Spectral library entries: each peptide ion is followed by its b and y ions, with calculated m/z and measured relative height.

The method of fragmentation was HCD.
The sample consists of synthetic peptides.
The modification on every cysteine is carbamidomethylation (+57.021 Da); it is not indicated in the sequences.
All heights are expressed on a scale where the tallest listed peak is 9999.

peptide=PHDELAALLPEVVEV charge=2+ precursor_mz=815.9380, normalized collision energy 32
[
118.086:300 "y1+"
235.119:700 "b2+"
247.129:1100 "y2+"
346.197:700 "y3+"
350.146:800 "b3+"
367.677:300 "b7++"
424.219:1200 "b8++"
445.266:200 "y4+"
479.188:1100 "b4+"
480.761:1100 "b9++"
529.287:500 "b10++"
592.273:1400 "b5+"
593.809:1300 "b11++"
643.343:500 "b12++"
663.310:1800 "b6+"
671.361:2300 "y6+"
734.347:3999 "b7+"
784.445:500 "y7+"
847.431:7597 "b8+"
960.515:9999 "b9+"
1186.610:1500 "b11+"
1285.679:900 "b12+"
1384.747:300 "b13+"
]

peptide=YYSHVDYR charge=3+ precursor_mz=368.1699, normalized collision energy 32
[
175.119:1300 "y1+"
338.182:9999 "y2+"
345.172:2800 "y5++"
388.688:1100 "y6++"
453.209:1800 "y3+"
470.220:100 "y7++"
552.278:2300 "y4+"
689.337:900 "y5+"
776.369:600 "y6+"
]

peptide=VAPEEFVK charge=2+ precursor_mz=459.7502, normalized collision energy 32
[
147.113:1400 "y1+"
171.113:1899 "b2+"
246.181:600 "y2+"
374.697:9999 "y6++"
393.250:800 "y3+"
410.216:300 "y7++"
522.292:1200 "y4+"
651.335:1999 "y5+"
748.388:3701 "y6+"
819.425:400 "y7+"
]

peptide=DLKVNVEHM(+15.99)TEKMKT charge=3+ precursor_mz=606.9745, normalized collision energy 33
[
120.066:4411 "y1+"
229.118:3530 "b2+"
248.160:9115 "y2+"
357.213:2059 "b3+"
379.201:2646 "y3+"
442.714:882 "y7++"
456.282:5292 "b4+"
468.251:5585 "b8++"
507.296:2059 "y4+"
511.244:3530 "y8++"
541.769:1471 "b9++"
570.325:4411 "b5+"
575.765:882 "y9++"
592.292:882 "b10++"
625.299:1471 "y10++"
636.339:2059 "y5+"
656.814:1177 "b11++"
669.393:2059 "b6+"
682.321:5292 "y11++"
720.861:1471 "b12++"
731.855:9999 "y12++"
737.386:5000 "y6+"
786.381:1471 "b13++"
795.903:4707 "y13++"
798.436:2353 "b7+"
850.429:588 "b14++"
884.422:2646 "y7+"
935.495:588 "b8+"
1021.481:1177 "y8+"
1150.523:588 "y9+"
]

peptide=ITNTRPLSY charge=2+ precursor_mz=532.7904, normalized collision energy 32
[
182.081:1999 "y1+"
215.139:2099 "b2+"
269.113:1600 "y2+"
342.195:100 "b6++"
479.250:900 "y4+"
586.331:1000 "b5+"
635.351:900 "y5+"
683.383:400 "b6+"
736.399:2099 "y6+"
796.468:900 "b7+"
850.442:9999 "y7+"
883.500:700 "b8+"
951.489:8197 "y8+"
]

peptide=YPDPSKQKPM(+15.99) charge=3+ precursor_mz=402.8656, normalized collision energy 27
[
166.053:100 "y1+"
261.123:200 "b2+"
263.106:1000 "y2+"
324.181:200 "y5++"
367.697:300 "y6++"
376.150:900 "b3+"
391.201:500 "y3+"
416.223:9999 "y7++"
473.737:1700 "y8++"
519.260:900 "y4+"
522.263:8100 "y9++"
647.354:400 "y5+"
734.387:500 "y6+"
831.439:1400 "y7+"
946.466:100 "y8+"
]